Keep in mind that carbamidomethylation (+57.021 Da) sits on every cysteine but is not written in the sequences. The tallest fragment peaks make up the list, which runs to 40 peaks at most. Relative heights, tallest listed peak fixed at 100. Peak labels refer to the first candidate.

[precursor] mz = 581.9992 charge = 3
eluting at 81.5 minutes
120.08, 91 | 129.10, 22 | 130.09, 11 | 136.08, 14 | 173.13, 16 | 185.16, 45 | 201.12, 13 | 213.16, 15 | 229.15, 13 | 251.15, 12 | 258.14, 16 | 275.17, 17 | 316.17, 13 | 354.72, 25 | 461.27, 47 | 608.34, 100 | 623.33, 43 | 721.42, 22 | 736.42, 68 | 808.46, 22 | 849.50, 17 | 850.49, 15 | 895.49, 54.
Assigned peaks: {"120.08": "imm. F", "129.10": "y1-H2O", "130.09": "y1-NH3", "173.13": "internal LS-CO", "185.16": "a2", "201.12": "internal LS", "213.16": "b2", "251.15": "internal LH", "258.14": "y2-NH3", "275.17": "y2", "461.27": "y4", "608.34": "y5", "623.33": "b5", "721.42": "y6", "736.42": "b6", "808.46": "y7", "849.50": "b7", "895.49": "y8"}
Assignment: VILHCLLSSIFSVQK [almost certain]
Mods: only the fixed ones
Molecular formula: C80H134N20O21S
Mass error: +0.3 ppm
Backbone bonds with an ion: 9 of 14
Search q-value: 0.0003
Protein match: Protein DOP1A (Dop1a, Q8BL99)
Protein's organism: Mus musculus
Neutral mass: 1742.976 Da
Stretches of unproven order: V1-I2, L3-C5, S12-V13, Q14-K15

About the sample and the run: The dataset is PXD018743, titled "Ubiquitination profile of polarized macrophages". The sample comes from Mus musculus. The study profiles protein ubiquitination in mouse macrophages polarized by different stimuli. Macrophages treated with PBS (control), LPS (pro-inflammatory) or IL-4 (alternative stimulation) were subjected to ubiquitin-remnant (K-ε-GG) peptide enrichment and label-free LC-MS/MS, one run per condition. Recorded for this sample: material: macrophages; treatment: interleukin-4; extract: K-ε-GG ubiquitin remnant peptide enrichment. The proteins underwent trypsin digestion. Fragmentation by HCD; spectra measured on Q Exactive.